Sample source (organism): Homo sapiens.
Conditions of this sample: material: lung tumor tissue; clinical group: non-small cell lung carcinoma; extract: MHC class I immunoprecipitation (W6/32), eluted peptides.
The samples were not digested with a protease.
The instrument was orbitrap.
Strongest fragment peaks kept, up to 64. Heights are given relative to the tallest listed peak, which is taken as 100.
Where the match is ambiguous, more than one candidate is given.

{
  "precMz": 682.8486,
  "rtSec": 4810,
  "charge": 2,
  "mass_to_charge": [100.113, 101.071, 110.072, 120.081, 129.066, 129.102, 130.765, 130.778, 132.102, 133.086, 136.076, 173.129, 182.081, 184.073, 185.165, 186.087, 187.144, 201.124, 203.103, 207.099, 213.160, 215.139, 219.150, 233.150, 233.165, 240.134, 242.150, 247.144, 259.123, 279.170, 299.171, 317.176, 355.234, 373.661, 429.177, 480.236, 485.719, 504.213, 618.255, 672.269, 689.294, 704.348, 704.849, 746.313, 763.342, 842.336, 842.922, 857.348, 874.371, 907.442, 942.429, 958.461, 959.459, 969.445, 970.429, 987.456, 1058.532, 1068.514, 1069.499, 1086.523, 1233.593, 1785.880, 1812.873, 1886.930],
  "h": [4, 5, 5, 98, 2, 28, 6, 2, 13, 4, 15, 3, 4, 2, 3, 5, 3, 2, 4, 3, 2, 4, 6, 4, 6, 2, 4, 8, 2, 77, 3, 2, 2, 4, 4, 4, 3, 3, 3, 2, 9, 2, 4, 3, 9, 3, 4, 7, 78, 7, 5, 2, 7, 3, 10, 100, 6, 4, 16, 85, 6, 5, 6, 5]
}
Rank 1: KEMDNAGQLVFL
Est. probability: 99%
Observed mass: 1363.683 Da
Identified fragments: 987.456 (b9); 120.081 (imm(F)); 1086.523 (b10); 874.371 (b8); 279.170 (y2); 1069.499 (b10-17); 132.102 (y1); 970.429 (b9-17); 689.294 (b6); 247.144 (int. VF); 857.348 (b8-17); 959.459 (a9); 219.150 (int. VF-28); 1058.532 (a10); 1233.593 (b11); 186.087 (int. NA); 101.071 (imm(Q)); 242.150 (int. QL); 373.661 (b7(2+)); 1068.514 (b10-18); 429.177 (b8-17(2+)); 485.719 (b9-17(2+)); 746.313 (b7); 969.445 (b9-18); 504.213 (b4); 618.255 (b5); 299.171 (int. GQL); 185.165 (int. LV-28); 213.160 (int. LV); 240.134 (b2-18); 129.066 (int. AG); 672.269 (b6-17)